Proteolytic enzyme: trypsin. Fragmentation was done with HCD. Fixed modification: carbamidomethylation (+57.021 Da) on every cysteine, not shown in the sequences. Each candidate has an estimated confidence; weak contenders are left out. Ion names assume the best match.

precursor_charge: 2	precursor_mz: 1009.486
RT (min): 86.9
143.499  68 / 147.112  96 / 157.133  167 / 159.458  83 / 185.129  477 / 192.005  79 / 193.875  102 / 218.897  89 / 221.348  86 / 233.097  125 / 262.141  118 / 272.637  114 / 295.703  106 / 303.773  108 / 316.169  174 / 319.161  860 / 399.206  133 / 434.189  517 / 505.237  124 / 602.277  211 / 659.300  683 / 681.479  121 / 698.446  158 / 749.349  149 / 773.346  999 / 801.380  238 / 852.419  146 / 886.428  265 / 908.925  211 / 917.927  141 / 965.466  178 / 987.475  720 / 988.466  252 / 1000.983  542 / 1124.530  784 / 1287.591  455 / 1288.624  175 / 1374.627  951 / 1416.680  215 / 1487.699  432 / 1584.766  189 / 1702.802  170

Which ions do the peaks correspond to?
* 147.112 = y1
* 157.133 = a2
* 185.129 = b2
* 233.097 = int MT
* 262.141 = y2
* 316.169 = b3
* 319.161 = y3
* 399.206 = b4-H2O
* 434.189 = y4
* 602.277 = y6
* 659.300 = y7
* 773.346 = y8
* 801.380 = y15++
* 886.428 = y9
* 965.466 = y18-NH3++
* 987.475 = y10
* 1000.983 = p-NH3++
* 1124.530 = y11
* 1287.591 = y12
* 1374.627 = y13
* 1416.680 = b13
* 1487.699 = y14
* 1584.766 = b15
* 1702.802 = y16

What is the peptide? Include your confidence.
ALMTNLSYHTLNGPADGDK (confidence 0.99)